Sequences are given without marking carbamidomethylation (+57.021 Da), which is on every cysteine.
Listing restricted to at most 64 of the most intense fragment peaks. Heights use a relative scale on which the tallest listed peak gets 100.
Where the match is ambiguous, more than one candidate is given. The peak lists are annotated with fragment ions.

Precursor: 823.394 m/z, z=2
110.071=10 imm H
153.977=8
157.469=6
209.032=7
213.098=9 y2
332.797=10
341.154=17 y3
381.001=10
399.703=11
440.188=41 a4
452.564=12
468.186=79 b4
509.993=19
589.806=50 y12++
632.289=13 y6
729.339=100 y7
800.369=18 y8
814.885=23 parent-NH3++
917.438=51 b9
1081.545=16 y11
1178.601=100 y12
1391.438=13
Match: NSQ[+0.9840]HPPALAPPGHQGH, toss-up; or N[+0.9840]SQHPPALAPPGHQGH, toss-up
Too few site-determining ions to place the modification firmly.
Taxon: Homo sapiens
Measured neutral mass: 1644.773 Da

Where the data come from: Taxonomy: Homo sapiens. The method of fragmentation was HCD.